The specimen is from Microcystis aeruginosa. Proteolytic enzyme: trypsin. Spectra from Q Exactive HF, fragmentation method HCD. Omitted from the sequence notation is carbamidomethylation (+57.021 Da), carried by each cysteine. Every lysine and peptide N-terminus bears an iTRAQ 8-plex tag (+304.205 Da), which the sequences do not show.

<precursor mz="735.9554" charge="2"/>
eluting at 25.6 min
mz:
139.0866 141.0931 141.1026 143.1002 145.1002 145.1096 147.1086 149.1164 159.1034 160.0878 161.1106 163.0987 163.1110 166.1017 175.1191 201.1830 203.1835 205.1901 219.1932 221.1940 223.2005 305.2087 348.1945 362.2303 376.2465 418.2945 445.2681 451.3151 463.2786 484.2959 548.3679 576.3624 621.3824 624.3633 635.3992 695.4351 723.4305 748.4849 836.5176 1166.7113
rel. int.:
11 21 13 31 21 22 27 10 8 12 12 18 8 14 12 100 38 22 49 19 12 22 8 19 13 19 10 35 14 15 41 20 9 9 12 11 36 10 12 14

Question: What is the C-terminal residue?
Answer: K, lysine.

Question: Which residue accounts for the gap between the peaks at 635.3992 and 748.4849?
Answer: The peaks are 113.0857 apart, matching leucine or isoleucine (L/I) with residue mass 113.0841.

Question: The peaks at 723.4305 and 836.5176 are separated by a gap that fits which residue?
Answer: The residue matching the gap of 113.0871 is leucine or isoleucine (L/I), residue mass 113.0841.

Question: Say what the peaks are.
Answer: 451.3151 [y1]; 548.3679 [y2]; 635.3992 [y3]; 748.4849 [y4]; 362.2303 [b1]; 463.2786 [b2]; 576.3624 [b3]; 723.4305 [b4]; 836.5176 [b5]; 445.2681 [b2-H2O]; 695.4351 [a4]; 305.2087 [cleaved tag]

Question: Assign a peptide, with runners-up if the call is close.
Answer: GTLFISPK
Conf.: firm